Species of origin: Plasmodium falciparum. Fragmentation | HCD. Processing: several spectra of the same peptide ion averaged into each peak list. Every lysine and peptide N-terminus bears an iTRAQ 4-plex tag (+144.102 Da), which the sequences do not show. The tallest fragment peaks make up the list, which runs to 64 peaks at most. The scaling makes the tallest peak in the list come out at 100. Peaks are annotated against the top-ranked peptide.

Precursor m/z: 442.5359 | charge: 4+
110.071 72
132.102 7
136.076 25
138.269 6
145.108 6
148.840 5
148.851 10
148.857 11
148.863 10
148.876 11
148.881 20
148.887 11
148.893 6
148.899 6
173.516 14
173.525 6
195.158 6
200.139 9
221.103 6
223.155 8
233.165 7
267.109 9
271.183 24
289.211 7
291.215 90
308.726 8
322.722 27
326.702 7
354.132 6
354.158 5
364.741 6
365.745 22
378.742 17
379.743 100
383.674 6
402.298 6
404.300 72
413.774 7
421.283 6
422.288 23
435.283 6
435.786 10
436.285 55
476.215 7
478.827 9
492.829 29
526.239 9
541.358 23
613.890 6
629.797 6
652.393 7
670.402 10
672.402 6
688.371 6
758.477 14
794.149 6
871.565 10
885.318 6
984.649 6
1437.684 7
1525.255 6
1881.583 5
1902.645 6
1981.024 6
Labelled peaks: [(291.215, "y1 +K"), (404.300, "y2 +I"), (541.358, "y3 +H"), (271.183, "y3²⁺"), (670.402, "y4 +E"), (322.722, "b3²⁺ +KLN"), (758.477, "b4 +N"), (379.743, "b4²⁺"), (871.565, "b5 +I"), (436.285, "b5²⁺"), (984.649, "b6 +L"), (492.829, "b6²⁺"), (613.890, "b8²⁺ +IE"), (652.393, "y4-H2O"), (326.702, "y4-H2O²⁺"), (267.109, "int(EH)"), (110.071, "imm. H"), (145.108, "tag ion")]
Peptide: KLNNILIEHIK
Match probability: 99%
Mods: only the fixed ones | Chemical formula: C73[13C]9H143N20[15N]3O19 | Monoisotopic mass: 1766.1144 Da | Bond coverage: 8 of 10